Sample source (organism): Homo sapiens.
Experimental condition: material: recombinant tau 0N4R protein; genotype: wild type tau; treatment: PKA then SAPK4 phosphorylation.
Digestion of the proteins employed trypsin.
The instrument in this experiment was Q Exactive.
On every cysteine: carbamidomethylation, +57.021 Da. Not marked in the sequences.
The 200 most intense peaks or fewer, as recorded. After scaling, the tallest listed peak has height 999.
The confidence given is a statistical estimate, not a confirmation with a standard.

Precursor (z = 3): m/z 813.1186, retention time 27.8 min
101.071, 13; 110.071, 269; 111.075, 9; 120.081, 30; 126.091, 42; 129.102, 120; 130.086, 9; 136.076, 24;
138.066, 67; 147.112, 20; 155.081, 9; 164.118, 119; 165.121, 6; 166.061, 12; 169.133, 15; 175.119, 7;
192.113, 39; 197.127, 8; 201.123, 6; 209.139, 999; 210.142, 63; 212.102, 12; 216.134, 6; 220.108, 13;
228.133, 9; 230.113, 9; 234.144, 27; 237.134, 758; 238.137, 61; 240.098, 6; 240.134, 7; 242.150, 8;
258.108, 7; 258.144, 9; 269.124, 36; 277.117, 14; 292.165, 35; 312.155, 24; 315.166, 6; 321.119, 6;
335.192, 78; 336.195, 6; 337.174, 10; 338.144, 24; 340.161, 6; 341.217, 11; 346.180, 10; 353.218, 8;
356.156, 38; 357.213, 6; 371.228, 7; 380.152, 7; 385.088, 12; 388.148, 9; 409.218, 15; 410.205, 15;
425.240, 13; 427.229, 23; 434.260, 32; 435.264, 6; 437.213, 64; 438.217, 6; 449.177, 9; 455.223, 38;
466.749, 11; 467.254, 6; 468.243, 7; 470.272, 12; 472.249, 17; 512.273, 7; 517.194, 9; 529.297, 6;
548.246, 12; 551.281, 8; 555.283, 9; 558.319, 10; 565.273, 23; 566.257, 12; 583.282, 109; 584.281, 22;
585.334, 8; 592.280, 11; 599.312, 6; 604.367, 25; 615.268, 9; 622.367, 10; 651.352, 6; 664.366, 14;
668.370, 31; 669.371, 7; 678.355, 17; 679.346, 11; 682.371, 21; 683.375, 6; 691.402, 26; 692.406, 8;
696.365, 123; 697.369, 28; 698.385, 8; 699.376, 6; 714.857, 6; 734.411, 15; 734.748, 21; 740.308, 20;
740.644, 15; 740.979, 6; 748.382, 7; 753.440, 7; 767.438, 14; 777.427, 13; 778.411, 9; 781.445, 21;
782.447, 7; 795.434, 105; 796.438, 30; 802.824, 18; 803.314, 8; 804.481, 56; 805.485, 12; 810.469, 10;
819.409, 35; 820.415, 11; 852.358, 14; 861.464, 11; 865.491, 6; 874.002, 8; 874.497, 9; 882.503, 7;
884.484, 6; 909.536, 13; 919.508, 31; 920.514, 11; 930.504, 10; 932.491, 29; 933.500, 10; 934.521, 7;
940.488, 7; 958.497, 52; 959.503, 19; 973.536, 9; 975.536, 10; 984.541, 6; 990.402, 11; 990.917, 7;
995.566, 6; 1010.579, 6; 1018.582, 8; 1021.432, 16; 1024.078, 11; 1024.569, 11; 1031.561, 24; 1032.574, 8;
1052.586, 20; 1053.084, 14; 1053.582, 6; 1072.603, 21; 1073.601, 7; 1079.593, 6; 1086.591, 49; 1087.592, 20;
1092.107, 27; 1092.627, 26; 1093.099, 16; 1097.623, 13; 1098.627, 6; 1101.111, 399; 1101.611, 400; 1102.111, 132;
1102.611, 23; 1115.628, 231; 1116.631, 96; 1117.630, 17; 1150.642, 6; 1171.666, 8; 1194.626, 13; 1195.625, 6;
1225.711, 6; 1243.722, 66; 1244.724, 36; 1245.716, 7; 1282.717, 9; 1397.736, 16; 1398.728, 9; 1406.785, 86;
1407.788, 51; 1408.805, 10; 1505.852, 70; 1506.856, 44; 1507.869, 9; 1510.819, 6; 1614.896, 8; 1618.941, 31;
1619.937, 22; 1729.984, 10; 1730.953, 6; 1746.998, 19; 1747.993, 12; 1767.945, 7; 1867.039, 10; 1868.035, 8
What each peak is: 147.112 (y1+ +K), 234.144 (y2+ +S), 335.192 (y3+ +T), 434.260 (y4+ +V), 604.367 (y5+ +K[Acetyl]), 691.402 (y6+ +S), 804.481 (y7+ +L), 919.508 (y8+ +D), 1018.582 (y9+ +V), 1115.628 (y10+ +P), 558.319 (y10++), 1243.722 (y11+ +K), 622.367 (y11++), 1406.785 (y12+ +Y), 1505.852 (y13+ +V), 1618.941 (y14+ +I), 1746.998 (y15+ +Q), 874.002 (y15++), 995.566 (y18++ +GSV), 1024.078 (y19++ +G), 1052.586 (y20++ +G), 1101.111 (y21++ +P), 734.411 (y21+++), 1150.642 (y22++ +V), 237.134 (b2+ +HV), 592.280 (b7+), 346.180 (b8++ +V), 819.409 (b9+ +Q), 410.205 (b9++), 932.491 (b10+ +I), 466.749 (b10++), 1031.561 (b11+ +V), 1194.626 (b12+ +Y), 129.102 (y1-H2O+), 130.086 (y1-NH3+), 216.134 (y2-H2O+), 1097.623 (y10-H2O+), 1225.711 (y11-H2O+), 1729.984 (y15-NH3+), 865.491 (y15-NH3++), 1092.107 (y21-H2O++), 337.174 (b8-H2O++), 209.139 (a2+), 155.081 (int(PG)), 169.133 (int(VP-CO)), 197.127 (int(VP)), 201.123 (int(LS)), 212.102 (int(PGG)), 228.133 (int(VQ)), 240.134 (int(SK[Acetyl]-H2O)), 242.150 (int(QI)), 258.144 (int(SK[Acetyl])), 269.124 (int(PGGG)), 292.165 (int(YK)), 312.155 (int(PVD)), 315.166 (int(SVQ)), 341.217 (int(VQI)), 353.218 (int(LSK[Acetyl]-H2O)), 356.156 (int(PGGGS)), 357.213 (int(SK[Acetyl]V)), 371.228 (int(LSK[Acetyl])), 425.240 (int(PVDL)), 455.223 (int(PGGGSV)), 512.273 (int(PVDLS)), 682.371 (int(PVDLSK[Acetyl])), 101.071 (Q immonium), 110.071 (H immonium), 126.091 (K(ac)-NH3 immonium), 136.076 (Y immonium), 111.075 (H immonium iso1), 210.142 (a2+ iso1), 238.137 (b2+ iso1), 336.195 (y3+ iso1), 435.264 (y4+ iso1), 467.254 (b10++ iso1), 683.375 (int(PVDLSK[Acetyl]) iso1), 692.406 (y6+ iso1), 734.748 (y21+++ iso1), 805.485 (y7+ iso1), 820.415 (b9+ iso1), 874.497 (y15++ iso1), 920.514 (y8+ iso1), 933.500 (b10+ iso1), 1053.084 (y20++ iso1), 1053.582 (y20++ iso2), 1098.627 (y10-H2O+ iso1), 1101.611 (y21++ iso1), 1102.111 (y21++ iso2), 1102.611 (y21++ iso3), 1116.631 (y10+ iso1), 1117.630 (y10+ iso2), 1195.625 (b12+ iso1), 1244.724 (y11+ iso1), 1245.716 (y11+ iso2), 1407.788 (y12+ iso1), 1506.856 (y13+ iso1), 1507.869 (y13+ iso2), 1619.937 (y14+ iso1), 1747.993 (y15+ iso1)
Matches:
#1 HVPGGGSVQIVYKPVDLSK[Acetyl]VTSK [highly likely, 90%]
PTMs: acetylation on K19 | Elemental formula: C110H181N29O33 | Share of listed intensity explained: 74% | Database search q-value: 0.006 | Protein's organism: Homo sapiens | Residues the ladder does not order: G6-S7